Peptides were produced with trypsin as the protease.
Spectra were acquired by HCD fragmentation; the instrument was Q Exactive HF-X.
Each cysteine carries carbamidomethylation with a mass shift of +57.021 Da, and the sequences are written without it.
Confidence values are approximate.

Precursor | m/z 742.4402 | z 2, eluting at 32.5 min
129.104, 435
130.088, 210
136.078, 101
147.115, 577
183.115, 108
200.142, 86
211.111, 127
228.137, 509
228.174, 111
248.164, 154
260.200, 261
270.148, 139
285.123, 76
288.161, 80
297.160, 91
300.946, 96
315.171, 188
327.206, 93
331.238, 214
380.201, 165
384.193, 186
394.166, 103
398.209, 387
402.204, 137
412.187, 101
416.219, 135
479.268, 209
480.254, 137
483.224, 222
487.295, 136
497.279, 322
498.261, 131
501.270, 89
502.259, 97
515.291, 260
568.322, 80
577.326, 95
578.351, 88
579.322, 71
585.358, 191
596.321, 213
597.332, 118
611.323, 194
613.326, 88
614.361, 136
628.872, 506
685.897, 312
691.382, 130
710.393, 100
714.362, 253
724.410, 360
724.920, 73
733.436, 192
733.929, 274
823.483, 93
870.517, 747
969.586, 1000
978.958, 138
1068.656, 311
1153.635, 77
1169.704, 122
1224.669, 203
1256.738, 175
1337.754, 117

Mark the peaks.
y9 (969.586), y8 (870.517), y1 (147.115), b2 (228.137), y12^2 (628.872), y1-H2O (129.104), b4-H2O (398.209), y7-H2O (724.410), b5-H2O (497.279), y13^2 (685.897), y10 (1068.656), p-NH3^2 (733.929), y2 (260.200), b5 (515.291), internal PANEA (483.224), y3 (331.238), y1-NH3 (130.088), b12 (1224.669), p-H2O^2 (733.436), y11^2 (585.358), b3 (315.171), y12 (1256.738), internal STV-H2O (270.148), internal NSTV (402.204), b6 (614.361), a5 (487.295), b4 (416.219), b5-NH3 (498.261), b2-NH3 (211.111), y11 (1169.704), b6-NH3 (597.332), b13 (1337.754), internal VK (228.174), internal PANE (412.187), b11^2 (577.326), b3-H2O (297.160), a2 (200.142), internal STV (288.161), b11-H2O^2 (568.322), b11 (1153.635)

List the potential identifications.
#1 LNSTVVKPANEAIK (very strong)